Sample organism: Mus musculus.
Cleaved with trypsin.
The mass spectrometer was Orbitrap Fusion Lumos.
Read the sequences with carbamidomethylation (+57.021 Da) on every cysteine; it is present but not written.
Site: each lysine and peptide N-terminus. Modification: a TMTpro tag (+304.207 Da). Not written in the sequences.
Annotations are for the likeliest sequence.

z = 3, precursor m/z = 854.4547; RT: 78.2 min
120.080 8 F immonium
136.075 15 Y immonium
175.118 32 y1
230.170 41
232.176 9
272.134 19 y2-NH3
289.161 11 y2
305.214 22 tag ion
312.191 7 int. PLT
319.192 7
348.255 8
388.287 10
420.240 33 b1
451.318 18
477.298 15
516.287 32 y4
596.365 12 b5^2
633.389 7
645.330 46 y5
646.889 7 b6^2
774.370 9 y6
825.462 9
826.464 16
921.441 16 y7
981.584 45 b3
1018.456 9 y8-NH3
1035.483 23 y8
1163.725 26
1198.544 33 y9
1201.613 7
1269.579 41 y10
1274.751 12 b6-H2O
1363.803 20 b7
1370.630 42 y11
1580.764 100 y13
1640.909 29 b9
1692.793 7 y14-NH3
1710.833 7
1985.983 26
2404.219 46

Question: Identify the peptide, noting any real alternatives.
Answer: DKEPLTAYNFEEQVNR
Chance of being right: 99%

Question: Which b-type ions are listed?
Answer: b1, b3, b5, b6, b7 and b9.

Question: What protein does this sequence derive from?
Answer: Multiple inositol polyphosphate phosphatase 1 (Minpp1, Q9Z2L6), residues 380 to 395.